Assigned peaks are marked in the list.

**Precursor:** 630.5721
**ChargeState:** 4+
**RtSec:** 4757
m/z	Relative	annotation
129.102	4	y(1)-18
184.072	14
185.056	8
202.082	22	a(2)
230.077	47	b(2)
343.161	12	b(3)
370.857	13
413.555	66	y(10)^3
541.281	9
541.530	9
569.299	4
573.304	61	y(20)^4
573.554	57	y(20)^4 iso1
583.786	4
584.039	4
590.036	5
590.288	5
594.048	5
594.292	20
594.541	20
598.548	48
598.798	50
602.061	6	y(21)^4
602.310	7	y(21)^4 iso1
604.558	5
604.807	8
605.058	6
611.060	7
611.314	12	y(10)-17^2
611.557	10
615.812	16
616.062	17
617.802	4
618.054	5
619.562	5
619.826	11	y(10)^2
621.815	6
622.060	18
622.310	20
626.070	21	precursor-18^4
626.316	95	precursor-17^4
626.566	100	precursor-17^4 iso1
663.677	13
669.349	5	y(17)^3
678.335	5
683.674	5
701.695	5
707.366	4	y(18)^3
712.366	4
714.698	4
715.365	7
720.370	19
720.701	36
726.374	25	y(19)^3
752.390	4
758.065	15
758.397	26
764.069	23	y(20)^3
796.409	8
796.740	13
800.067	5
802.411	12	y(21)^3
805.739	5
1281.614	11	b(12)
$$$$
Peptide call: NDLGNPRGTLQDGTRRFTC[+57.0215]RGK
Probability correct: 90%
Competing matches: -
Modified residues: carbamidomethylation on C19
Chemical formula: C102H171N39O34S
Error: +0.9 ppm
Share of listed intensity explained: 54%
Protein: All-trans-retinol dehydrogenase [NAD(+)] ADH1B (ADH1B, P00325)
Position in protein: 115-136
Taxon: Homo sapiens

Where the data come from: Sample source (organism): Homo sapiens. Conditions of this sample: method: Q Exactive, LC-MS/MS. Proteins were digested with trypsin. MS2 fragmentation method: HCD.